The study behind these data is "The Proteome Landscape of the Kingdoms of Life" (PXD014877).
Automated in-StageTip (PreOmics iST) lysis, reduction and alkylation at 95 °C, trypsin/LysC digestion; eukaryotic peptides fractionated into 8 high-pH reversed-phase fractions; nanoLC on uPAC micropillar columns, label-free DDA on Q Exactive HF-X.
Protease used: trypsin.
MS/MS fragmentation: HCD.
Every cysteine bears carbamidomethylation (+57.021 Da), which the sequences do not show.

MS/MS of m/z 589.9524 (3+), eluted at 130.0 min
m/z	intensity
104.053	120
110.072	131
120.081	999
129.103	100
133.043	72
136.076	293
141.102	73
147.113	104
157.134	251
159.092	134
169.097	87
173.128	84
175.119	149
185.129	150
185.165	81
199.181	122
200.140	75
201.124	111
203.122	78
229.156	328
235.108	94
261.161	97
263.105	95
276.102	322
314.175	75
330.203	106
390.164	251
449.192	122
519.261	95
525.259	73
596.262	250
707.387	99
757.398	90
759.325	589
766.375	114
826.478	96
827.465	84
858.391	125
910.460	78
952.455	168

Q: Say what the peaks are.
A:
y1+ +R: 175.119
y3+ +CN: 449.192
y4+ +F: 596.262
y5+ +Y: 759.325
y6+ +V: 858.391
b2+ +AI: 185.129
b3+ +E: 314.175
b9+: 910.460
a2+: 157.134
Imm-F: 120.081
Imm-C(cam): 133.043
Imm-Y: 136.076

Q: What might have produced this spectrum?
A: AIELNPSNAVYFCNR (very high, 99%)

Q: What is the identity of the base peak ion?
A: Assignment for m/z 120.081: Imm-F, i.e. the immonium ion of phenylalanine.

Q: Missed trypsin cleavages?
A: No.